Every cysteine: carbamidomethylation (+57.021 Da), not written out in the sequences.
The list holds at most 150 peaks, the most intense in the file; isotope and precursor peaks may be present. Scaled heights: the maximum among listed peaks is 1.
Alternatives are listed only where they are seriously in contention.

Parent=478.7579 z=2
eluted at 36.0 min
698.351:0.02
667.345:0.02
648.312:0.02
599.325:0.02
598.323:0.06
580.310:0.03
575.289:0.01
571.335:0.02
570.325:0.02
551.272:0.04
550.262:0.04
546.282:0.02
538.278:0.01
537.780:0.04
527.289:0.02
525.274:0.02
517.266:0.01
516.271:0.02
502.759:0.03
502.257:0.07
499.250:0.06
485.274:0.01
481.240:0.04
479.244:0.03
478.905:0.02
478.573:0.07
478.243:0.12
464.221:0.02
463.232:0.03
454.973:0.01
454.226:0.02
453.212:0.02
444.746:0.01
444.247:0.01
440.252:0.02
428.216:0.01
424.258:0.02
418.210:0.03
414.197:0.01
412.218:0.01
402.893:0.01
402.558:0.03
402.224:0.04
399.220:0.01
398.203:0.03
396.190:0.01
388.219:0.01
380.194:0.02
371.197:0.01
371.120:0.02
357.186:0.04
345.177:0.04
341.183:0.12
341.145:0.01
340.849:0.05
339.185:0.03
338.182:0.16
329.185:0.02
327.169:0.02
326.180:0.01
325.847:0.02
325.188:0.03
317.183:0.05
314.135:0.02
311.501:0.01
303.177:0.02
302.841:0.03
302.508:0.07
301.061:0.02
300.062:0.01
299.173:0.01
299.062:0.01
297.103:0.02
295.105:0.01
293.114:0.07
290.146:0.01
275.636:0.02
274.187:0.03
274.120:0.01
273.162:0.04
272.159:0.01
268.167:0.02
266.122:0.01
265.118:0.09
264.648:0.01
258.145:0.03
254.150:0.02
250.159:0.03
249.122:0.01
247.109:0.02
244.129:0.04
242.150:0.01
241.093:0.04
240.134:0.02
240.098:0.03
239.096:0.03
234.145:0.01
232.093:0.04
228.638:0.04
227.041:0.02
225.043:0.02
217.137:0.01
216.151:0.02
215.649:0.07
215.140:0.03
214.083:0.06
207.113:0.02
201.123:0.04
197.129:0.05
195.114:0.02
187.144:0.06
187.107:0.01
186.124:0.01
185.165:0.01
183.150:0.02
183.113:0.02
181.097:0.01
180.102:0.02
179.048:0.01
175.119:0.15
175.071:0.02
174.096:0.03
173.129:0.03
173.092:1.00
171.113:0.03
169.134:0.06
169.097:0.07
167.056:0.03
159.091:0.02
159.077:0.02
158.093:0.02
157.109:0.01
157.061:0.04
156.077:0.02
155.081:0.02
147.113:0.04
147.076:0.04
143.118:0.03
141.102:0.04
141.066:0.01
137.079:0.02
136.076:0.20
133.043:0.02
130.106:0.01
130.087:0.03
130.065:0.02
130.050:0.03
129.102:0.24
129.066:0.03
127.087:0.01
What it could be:
1. SSGLATVPAPG	99%
Modified residues: none | Error: +4.0 ppm | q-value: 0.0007 | Source protein: Phakinin (BFSP2, Q13515) | Position in protein: 90-100 | Organism: Homo sapiens | Neutral mass: 955.501 Da | Cleavage: one end was not made by the enzyme
Marked peaks: 147.076 a2+; 155.081 y2-H2O+; 157.061 b2-H2O+; 173.092 y2+; 174.096 y2+ isotope; 175.071 b2+; 214.083 b3-H2O+; 232.093 b3+; 240.134 int. SGL-H2O; 242.150 int. GLA; 244.129 y3+; 254.150 int. ATV-H2O; 258.145 int. SGL; 268.167 int. VPA; 272.159 int. ATV; 317.183 a4+; 327.169 b4-H2O+; 329.185 int. SGLA; 341.183 y4+; 345.177 b4+; 398.203 b5-H2O+; 440.252 y5+; 499.250 b6-H2O+; 517.266 b6+; 598.323 b7-H2O+; 599.325 b7-H2O+ isotope

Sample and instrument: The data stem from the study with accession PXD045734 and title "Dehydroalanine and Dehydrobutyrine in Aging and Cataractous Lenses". Origin (species): Homo sapiens. Lens regions homogenized and split into water-soluble, urea-soluble and urea-insoluble fractions; reduced, alkylated, trypsin-digested, STAGE-tip cleaned; nanoLC C18 90-min gradient, Q Exactive Plus, data-dependent HCD MS/MS. Experimental condition: material: lens fiber cells; extract: urea-insoluble fraction; lens region: inner nucleus. The protein sample was treated with trypsin for digestion. The data were collected using HCD fragmentation.